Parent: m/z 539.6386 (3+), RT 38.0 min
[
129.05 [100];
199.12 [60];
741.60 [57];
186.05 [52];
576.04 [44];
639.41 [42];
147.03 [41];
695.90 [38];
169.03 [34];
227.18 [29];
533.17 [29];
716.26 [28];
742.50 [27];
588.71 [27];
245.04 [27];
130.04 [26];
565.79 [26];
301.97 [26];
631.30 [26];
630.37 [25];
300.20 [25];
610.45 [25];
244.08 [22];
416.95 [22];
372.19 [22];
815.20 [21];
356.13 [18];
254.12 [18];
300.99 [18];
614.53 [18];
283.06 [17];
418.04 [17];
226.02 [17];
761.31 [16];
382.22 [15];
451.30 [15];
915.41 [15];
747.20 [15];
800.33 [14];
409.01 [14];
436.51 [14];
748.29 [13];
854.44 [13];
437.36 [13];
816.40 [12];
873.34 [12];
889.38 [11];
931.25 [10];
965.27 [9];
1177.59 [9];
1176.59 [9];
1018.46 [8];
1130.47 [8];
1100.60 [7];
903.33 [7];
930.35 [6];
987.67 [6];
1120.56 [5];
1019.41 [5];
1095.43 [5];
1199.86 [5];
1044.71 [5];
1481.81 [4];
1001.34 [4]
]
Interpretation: LLLTGTEQFNQKPK [0.70]; or LLITGTEQFNQKPK [0.30]
I/L variants: identical fragment masses.
Matched peaks for the leading candidate:
ion	m/z
y1	147.03
y2	244.08
y3	372.19
y6	761.31
y7	889.38
y8	1018.46
y10	1176.59
y10²⁺	588.71
y11²⁺	639.41
y12²⁺	695.90
b2	227.18
b6²⁺	300.20
y1-H2O	129.05
y2-H2O	226.02
y8-NH3	1001.34
y11-H2O²⁺	630.37
b10-NH3	1100.60
a2	199.12
b11-H2O²⁺ or y5	614.53
y8 iso1	1019.41

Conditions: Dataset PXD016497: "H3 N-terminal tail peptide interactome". The sample analysed here came from Xenopus laevis. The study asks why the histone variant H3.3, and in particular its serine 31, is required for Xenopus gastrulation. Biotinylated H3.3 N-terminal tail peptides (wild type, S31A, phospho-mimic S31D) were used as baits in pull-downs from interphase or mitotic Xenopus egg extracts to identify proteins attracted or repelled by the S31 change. The digesting enzyme was trypsin. Tandem mass spectra were obtained on Orbitrap Fusion by means of HCD fragmentation. Fragment m/z values are accurate only to about 0.5.